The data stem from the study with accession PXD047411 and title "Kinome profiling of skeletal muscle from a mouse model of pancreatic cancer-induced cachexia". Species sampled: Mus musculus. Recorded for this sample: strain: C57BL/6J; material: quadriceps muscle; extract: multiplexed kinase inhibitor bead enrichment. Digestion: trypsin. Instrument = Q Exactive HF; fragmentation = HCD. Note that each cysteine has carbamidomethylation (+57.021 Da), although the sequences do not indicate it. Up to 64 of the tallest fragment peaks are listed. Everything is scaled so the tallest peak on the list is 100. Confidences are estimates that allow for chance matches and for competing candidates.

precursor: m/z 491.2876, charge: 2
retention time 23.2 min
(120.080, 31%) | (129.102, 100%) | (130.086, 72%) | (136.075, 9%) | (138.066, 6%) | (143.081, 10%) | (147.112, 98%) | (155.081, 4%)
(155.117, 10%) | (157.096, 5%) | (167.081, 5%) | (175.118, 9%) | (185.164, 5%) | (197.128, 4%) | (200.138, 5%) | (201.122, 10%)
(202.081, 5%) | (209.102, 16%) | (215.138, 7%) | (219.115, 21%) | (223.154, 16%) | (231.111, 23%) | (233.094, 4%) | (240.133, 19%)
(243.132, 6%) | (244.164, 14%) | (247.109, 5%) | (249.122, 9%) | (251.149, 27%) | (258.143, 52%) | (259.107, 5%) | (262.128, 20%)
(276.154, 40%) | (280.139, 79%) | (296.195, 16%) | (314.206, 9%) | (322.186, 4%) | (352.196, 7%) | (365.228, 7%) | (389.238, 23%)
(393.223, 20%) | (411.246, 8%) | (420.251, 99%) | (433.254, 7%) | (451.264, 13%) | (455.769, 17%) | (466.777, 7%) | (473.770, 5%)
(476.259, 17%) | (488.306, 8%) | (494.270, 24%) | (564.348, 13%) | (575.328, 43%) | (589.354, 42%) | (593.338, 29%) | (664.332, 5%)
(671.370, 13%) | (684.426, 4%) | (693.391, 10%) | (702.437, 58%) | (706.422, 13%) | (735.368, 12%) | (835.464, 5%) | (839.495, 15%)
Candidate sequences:
  AAHLTVIEK (prob. 99%)
Theoretical neutral mass: 980.5655 Da | Mass error: -4.9 ppm | Share of listed intensity explained: 80% | Backbone bonds with an ion: 8 of 8 | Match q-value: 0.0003 | Protein's organism: Mus musculus | Measured neutral mass: 980.561 Da | Residues whose order the peaks leave open: none
What each peak is:
(120.080, 31%) "none" | (129.102, 100%) "y(1)-H2O" | (130.086, 72%) "y(1)-NH3" | (136.075, 9%) "none" | (138.066, 6%) "none" | (143.081, 10%) "b(2)" | (147.112, 98%) "y(1)" | (155.081, 4%) "none"
(155.117, 10%) "none" | (157.096, 5%) "none" | (167.081, 5%) "none" | (175.118, 9%) "none" | (185.164, 5%) "none" | (197.128, 4%) "internal-LT-H2O" | (200.138, 5%) "none" | (201.122, 10%) "internal-TV"
(202.081, 5%) "none" | (209.102, 16%) "internal-AH" | (215.138, 7%) "internal-LT" | (219.115, 21%) "none" | (223.154, 16%) "internal-HL-CO" | (231.111, 23%) "none" | (233.094, 4%) "none" | (240.133, 19%) "none"
(243.132, 6%) "internal-IE" | (244.164, 14%) "none" | (247.109, 5%) "none" | (249.122, 9%) "none" | (251.149, 27%) "internal-HL" | (258.143, 52%) "y(2)-H2O" | (259.107, 5%) "none" | (262.128, 20%) "b(3)-H2O"
(276.154, 40%) "y(2)" | (280.139, 79%) "b(3)" | (296.195, 16%) "internal-LTV-H2O" | (314.206, 9%) "internal-LTV" | (322.186, 4%) "internal-AHL" | (352.196, 7%) "internal-HLT" | (365.228, 7%) "a(4)" | (389.238, 23%) "y(3)"
(393.223, 20%) "b(4)" | (411.246, 8%) "y(7)-H2O++" | (420.251, 99%) "y(7)++" | (433.254, 7%) "none" | (451.264, 13%) "internal-HLTV" | (455.769, 17%) "y(8)++" | (466.777, 7%) "none" | (473.770, 5%) "none"
(476.259, 17%) "b(5)-H2O" | (488.306, 8%) "y(4)" | (494.270, 24%) "b(5)" | (564.348, 13%) "none" | (575.328, 43%) "b(6)-H2O" | (589.354, 42%) "y(5)" | (593.338, 29%) "b(6)" | (664.332, 5%) "none"
(671.370, 13%) "none" | (684.426, 4%) "y(6)-H2O" | (693.391, 10%) "none" | (702.437, 58%) "y(6)" | (706.422, 13%) "b(7)" | (735.368, 12%) "none" | (835.464, 5%) "b(8)" | (839.495, 15%) "y(7)"